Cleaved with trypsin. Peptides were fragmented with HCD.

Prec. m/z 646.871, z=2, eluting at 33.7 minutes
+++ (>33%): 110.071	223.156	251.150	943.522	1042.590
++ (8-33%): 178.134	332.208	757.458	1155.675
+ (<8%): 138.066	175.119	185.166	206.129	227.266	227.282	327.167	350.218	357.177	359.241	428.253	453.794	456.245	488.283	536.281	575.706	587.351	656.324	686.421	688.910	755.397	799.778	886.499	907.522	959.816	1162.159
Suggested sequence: HIVGEAVVEAIR
Conf.: 0.99
Calculated monoisotopic mass: 1291.7248 Da
Explained intensity: 90%
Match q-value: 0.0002
Stretches of unproven order: A10-I11
Matched peaks:
m/z 1042.590: y10
m/z 223.156: a2
m/z 110.071: imm. H
m/z 251.150: b2
m/z 943.522: y9
m/z 1155.675: y11
m/z 332.208: b3-18
m/z 757.458: y7
m/z 359.241: y3
m/z 175.119: y1
m/z 350.218: b3
m/z 886.499: y8
m/z 357.177: VGEA internal
m/z 686.421: y6
m/z 587.351: y5
m/z 536.281: b5
m/z 488.283: y4